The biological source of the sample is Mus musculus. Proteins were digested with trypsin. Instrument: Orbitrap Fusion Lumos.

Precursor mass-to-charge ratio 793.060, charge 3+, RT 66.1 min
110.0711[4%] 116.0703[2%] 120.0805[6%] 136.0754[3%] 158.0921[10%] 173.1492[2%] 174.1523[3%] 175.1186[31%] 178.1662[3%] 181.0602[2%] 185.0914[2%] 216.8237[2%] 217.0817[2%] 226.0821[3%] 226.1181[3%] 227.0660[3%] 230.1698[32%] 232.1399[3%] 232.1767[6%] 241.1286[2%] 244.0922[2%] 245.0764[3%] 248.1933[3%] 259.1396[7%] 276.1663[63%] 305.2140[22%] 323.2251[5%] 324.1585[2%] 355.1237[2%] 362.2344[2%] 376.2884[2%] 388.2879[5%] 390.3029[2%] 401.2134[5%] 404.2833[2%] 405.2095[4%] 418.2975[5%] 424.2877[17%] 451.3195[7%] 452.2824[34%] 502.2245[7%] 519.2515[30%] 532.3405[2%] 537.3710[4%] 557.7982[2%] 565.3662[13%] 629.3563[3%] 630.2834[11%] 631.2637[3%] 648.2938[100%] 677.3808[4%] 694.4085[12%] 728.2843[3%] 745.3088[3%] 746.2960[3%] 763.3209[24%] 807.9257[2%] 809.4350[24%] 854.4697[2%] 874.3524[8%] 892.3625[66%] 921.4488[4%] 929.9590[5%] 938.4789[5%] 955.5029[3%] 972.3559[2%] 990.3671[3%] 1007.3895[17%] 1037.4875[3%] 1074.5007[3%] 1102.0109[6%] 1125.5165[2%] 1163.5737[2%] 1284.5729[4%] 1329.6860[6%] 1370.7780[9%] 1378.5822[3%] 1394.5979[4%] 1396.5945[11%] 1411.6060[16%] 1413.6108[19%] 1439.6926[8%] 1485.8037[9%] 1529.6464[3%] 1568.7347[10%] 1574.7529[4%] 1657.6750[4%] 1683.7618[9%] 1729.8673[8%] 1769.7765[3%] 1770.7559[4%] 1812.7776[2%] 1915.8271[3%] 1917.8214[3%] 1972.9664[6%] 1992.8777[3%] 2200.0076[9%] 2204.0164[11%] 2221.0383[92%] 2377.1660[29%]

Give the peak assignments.
175.1186 is y1 +R, 276.1663 is y2 +T, 405.2095 is y3 +E, 519.2515 is y4 +N, 648.2938 is y5 +E, 763.3209 is y6 +D, 892.3625 is y7 +E, 1007.3895 is y8 +D, 1439.6926 is y9 +K[+304.2071], 1568.7347 is y10 +E, 1683.7618 is y11 +D, 452.2824 is b1 +[+304.2071]-F, 565.3662 is b2 +L, 694.4085 is b3 +E, 809.4350 is b4 +D, 938.4789 is b5 +E, 1370.7780 is b6 +K[+304.2071], 1485.8037 is b7 +D, 807.9257 is b8++ +E, 1729.8673 is b9 +D, 929.9590 is b10++ +E, 1972.9664 is b11 +N, 158.0921 is y1-NH3, 259.1396 is y2-NH3, 502.2245 is y4-NH3, 630.2834 is y5-H2O, 631.2637 is y5-NH3, 745.3088 is y6-H2O, 746.2960 is y6-NH3, 874.3524 is y7-H2O, 990.3671 is y8-NH3, 677.3808 is b6-NH3++, 921.4488 is b10-NH3++, 424.2877 is a1, 537.3710 is a2, 2377.1660 is prec, 217.0817 is internal ED-CO, 226.0821 is internal EN-H2O, 227.0660 is internal ED-H2O, 244.0922 is internal EN, 245.0764 is internal ED, 120.0805 is imm F, 305.2140 is intact tag

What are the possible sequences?
[+304.2071]-FLEDEK[+304.2071]DEDENETR (confident)

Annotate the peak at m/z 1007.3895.
The ion observed at m/z 1007.3895 is y8. It represents the last 8 residues (DEDENETR), charge 1+.

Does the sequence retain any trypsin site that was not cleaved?
1, located after K6.

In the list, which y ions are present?
y1, y2, y3, y4, y5, y6, y7, y8, y9, y10 and y11.

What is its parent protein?
Leucine-rich repeat-containing protein 1 (Lrrc1, Q80VQ1), residues 460 to 473.